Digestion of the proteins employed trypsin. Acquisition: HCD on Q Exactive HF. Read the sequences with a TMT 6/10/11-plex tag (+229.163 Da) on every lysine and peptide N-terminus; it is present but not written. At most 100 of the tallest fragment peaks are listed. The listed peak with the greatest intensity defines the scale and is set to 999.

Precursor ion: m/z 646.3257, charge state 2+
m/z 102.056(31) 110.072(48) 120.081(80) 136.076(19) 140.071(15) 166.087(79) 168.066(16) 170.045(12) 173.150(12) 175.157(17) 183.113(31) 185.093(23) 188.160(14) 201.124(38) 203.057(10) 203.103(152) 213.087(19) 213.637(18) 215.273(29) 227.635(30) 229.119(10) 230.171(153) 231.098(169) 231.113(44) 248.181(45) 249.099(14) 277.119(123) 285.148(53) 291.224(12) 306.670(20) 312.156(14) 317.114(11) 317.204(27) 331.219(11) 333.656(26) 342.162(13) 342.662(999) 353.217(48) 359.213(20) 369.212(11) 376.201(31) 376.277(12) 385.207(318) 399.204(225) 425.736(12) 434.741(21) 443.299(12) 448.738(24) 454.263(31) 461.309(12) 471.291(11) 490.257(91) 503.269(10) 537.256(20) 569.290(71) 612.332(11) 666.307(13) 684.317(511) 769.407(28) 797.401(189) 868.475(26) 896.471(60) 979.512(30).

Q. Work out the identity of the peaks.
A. [(166.087, "y1+"), (317.204, "b1+"), (454.263, "b2+"), (569.290, "b3+"), (684.317, "b4+"), (342.662, "b4++"), (797.401, "b5+"), (399.204, "b5++"), (896.471, "b6+"), (448.738, "b6++"), (277.119, "y2-H2O+"), (666.307, "b4-H2O+"), (333.656, "b4-H2O++"), (979.512, "b7-H2O+"), (490.257, "b7-H2O++"), (769.407, "a5+"), (868.475, "a6+"), (183.113, "int VT-H2O"), (201.124, "int VT"), (203.103, "int TE-CO"), (213.087, "int TE-H2O"), (229.119, "int DI"), (231.098, "int TE"), (102.056, "imm. E"), (110.072, "imm. H"), (120.081, "imm. F"), (230.171, "tag ion")]

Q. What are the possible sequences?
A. SHDDIVTEF - 99%

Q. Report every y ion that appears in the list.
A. y1.